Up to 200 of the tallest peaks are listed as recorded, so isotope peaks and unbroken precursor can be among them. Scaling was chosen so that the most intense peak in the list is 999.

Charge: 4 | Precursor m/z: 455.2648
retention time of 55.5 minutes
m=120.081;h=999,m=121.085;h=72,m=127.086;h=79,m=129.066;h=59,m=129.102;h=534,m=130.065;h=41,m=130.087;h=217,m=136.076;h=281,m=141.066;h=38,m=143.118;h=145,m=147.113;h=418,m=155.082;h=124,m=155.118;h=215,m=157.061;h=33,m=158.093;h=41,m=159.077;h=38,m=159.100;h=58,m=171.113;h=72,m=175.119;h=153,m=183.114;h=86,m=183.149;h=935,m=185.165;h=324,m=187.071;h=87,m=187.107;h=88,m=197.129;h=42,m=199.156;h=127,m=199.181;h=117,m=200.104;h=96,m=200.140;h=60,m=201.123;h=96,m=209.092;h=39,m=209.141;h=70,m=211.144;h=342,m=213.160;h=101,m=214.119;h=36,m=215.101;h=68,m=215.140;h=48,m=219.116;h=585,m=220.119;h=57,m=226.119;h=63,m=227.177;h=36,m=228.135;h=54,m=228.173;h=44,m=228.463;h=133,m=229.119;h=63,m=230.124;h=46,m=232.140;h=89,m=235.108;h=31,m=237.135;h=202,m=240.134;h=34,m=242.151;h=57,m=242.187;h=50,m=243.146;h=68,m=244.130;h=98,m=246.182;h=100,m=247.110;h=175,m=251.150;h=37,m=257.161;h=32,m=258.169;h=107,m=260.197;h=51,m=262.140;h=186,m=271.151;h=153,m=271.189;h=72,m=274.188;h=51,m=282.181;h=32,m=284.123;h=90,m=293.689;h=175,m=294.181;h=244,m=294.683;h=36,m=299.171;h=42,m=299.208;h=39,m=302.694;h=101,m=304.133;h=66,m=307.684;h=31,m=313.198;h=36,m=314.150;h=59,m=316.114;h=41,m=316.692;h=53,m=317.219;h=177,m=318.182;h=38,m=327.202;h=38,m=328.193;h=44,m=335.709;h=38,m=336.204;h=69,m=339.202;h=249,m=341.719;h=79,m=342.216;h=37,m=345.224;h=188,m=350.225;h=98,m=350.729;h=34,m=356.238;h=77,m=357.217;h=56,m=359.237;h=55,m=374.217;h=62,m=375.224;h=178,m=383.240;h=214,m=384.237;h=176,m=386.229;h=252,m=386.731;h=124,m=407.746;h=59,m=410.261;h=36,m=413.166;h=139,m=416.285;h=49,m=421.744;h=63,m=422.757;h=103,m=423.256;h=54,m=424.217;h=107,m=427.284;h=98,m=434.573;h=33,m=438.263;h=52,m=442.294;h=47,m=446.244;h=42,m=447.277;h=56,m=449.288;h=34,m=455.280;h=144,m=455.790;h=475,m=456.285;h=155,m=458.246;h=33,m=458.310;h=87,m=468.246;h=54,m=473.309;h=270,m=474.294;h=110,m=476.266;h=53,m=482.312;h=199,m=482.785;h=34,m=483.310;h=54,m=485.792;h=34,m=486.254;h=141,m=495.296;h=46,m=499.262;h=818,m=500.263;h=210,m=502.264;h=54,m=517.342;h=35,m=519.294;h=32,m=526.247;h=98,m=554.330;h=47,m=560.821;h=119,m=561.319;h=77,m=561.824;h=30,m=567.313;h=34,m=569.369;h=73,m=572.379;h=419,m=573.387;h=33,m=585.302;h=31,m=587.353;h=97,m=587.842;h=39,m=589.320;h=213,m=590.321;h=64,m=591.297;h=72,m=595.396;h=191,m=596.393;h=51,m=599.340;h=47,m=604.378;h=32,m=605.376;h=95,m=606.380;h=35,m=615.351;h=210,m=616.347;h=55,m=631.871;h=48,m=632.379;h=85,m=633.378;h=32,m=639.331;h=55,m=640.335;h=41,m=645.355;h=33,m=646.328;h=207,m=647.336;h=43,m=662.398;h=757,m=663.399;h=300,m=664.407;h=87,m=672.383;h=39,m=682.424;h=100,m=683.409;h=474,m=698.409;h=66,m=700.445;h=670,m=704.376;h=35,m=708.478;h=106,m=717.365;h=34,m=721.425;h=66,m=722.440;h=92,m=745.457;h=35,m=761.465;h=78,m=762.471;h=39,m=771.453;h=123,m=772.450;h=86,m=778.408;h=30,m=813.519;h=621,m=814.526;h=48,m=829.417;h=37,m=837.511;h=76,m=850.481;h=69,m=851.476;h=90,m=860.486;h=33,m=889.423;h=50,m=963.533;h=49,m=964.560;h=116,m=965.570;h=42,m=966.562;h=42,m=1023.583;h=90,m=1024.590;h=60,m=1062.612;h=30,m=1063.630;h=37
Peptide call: VIKDIEPGEELLVHVK (high)
Calculated mass: 1817.0299 Da; Precursor error: +0.1 ppm; Share of listed intensity explained: 14%; Bonds covered: 12 of 15; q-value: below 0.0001; Protein match: Histone-lysine N-methyltransferase PRDM16 (PRDM16, Q9HAZ2); Protein positions: 196-211; Measured neutral mass: 1817.030 Da
Peaks accounted for: 129.102 y_1-H2O | 147.113 y_1 | 185.165 a_2 | 130.087 y_1-NH3 | 383.240 y_3 | 482.312 y_4 | 595.396 y_5 | 560.821 y_10^2 | 708.478 y_6 | 213.160 b_2 | 246.182 y_2 | 851.476 y_15-NH3^2 | 1023.583 y_9 | 561.319 y_10^2 iso1 | 837.511 y_7 | 569.369 b_5 | 698.409 b_6 | 374.217 y_10^3 | 1024.590 y_9 iso1 | 228.173 y_2-H2O | 966.562 y_8 | 410.261 y_7-H2O^2 | 561.824 y_10^2 iso2
Likely also present: M(+15.99)VGFIIGR, 2+, precursor 454.75. Ions: 175.119 y_1 | 232.140 y_2 | 247.110 b_2 | 304.133 b_3 | 345.224 y_3 | 458.310 y_4 | 605.376 y_5 | 662.398 y_6 | 761.465 y_7

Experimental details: Species: Homo sapiens. Experimental condition: strain: HEK-293T; material: nuclear extract; extract: mNeonGreen-Trap immunoprecipitation. Protein cleavage by trypsin. Fragmentation was carried out by HCD, with Orbitrap Exploris 480 as the instrument.